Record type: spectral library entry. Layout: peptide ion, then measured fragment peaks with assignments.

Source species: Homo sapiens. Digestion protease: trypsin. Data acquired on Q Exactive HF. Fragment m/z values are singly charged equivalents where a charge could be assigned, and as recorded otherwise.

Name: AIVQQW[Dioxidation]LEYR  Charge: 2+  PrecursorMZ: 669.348
101.071	148	immonium Q
102.055	109	immonium E
110.072	199	?
117.102	86	?
120.081	540	?
129.102	187	?
136.076	945	immonium Y
143.118	86	?
147.113	244	?
157.134	966	a(2)
159.092	115	immonium W
171.113	70	?
173.092	98	?
173.129	154	?
175.119	360	y(1)
185.129	936	b(2)
191.118	96	?
199.108	74	?
200.139	132	internal-VQ-CO
201.123	127	?
211.108	154	?
213.610	581	?
228.134	324	internal-VQ
229.118	95	?
233.165	81	?
243.134	81	internal-LE
246.156	140	?
249.123	113	?
249.160	257	?
259.107	83	?
262.151	262	?
277.155	166	?
284.197	85	b(3)
288.203	88	?
335.680	126	?
338.182	318	y(2)
374.135	259	?
392.145	156	?
467.225	264	y(3)
503.787	97	?
537.765	79	?
573.301	160	?
580.308	134	y(4)
652.342	80	?
690.342	99	?
733.409	97	?
781.351	204	y(5)-NH3
783.437	164	?
798.378	379	y(5)
876.421	172	?
889.425	82	?
909.412	121	y(6)-NH3
926.438	958	y(6)
977.470	93	?
1036.485	413	y(7)-H2O
1037.468	354	y(7)-NH3
1054.496	999	y(7)
1061.527	83	?
1062.545	156	?
1103.622	216	?
1118.527	194	?
1153.565	762	y(8)
1337.750	624	?
1360.650	79	?
Confidence: 90%